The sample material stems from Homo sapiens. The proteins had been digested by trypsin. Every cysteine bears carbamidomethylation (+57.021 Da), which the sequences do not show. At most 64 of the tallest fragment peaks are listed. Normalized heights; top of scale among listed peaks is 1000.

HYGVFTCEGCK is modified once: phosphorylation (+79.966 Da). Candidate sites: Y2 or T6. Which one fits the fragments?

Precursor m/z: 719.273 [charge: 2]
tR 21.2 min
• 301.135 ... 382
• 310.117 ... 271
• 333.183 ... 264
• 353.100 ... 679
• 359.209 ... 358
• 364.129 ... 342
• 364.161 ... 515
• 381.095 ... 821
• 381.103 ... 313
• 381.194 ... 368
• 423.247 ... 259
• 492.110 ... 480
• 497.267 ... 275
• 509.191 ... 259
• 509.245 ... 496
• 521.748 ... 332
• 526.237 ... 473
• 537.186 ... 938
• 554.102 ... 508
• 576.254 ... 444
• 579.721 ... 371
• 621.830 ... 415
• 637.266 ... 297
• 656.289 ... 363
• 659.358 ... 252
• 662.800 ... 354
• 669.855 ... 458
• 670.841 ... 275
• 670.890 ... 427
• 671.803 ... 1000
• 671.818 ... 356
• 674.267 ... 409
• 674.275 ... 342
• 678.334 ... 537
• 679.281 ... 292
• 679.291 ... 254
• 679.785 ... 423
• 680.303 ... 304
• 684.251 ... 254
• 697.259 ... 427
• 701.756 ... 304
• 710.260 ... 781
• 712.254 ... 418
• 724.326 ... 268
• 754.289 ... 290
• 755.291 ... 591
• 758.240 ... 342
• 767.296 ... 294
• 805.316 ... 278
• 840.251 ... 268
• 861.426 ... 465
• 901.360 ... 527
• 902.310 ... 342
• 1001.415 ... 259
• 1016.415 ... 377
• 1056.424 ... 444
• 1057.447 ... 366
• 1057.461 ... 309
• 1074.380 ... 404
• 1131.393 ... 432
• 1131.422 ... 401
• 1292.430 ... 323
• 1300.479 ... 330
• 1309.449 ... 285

Position of the modification: Y2. Written out: HY[Phospho]GVFTCEGCK. Y2 fits b2 at 381.095, b4 at 537.186 and y7 at 901.360; the alternative, T6, fails to.

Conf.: 0.99
Fragment ions: 364.161 -> y3 | 754.289 -> y6 | 901.360 -> y7 | 1057.447 -> y9 | 1300.479 -> y10 | 381.095 -> b2 | 537.186 -> b4 | 684.251 -> b5 | 1074.380 -> b8 | 1131.393 -> b9 | 767.296 -> b6-H2O | 353.100 -> a2 | 509.191 -> a4 | 710.260 -> parent-H2O++